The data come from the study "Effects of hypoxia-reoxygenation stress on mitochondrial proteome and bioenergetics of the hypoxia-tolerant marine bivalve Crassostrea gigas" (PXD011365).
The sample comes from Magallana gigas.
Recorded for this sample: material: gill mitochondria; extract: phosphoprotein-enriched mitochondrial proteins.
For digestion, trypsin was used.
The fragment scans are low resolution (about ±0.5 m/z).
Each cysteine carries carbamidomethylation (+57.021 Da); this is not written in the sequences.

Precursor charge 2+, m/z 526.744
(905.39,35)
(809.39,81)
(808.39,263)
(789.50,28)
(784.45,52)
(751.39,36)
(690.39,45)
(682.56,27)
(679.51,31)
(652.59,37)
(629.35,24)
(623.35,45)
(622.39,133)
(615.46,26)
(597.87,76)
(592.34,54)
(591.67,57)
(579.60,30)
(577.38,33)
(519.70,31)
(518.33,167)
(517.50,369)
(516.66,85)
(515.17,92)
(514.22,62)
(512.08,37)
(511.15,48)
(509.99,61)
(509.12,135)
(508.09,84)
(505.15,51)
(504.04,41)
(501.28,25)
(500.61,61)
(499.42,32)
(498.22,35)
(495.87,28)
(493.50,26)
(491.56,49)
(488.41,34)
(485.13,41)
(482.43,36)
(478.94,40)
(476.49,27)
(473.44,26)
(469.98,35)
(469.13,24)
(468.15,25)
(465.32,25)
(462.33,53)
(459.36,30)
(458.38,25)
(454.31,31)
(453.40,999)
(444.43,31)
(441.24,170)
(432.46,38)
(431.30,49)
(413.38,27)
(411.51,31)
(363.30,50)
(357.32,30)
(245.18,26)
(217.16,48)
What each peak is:
a2: 217.16
b2: 245.18
y3: 363.30
b4: 431.30
y8++: 453.40
y4: 462.33
precursor-H2O++: 517.50
y5: 622.39
y5 isotope: 623.35
b6: 690.39
y6: 751.39
y7: 808.39
y7 isotope: 809.39
Top hit: FPGECVSTR (prob. 0.99)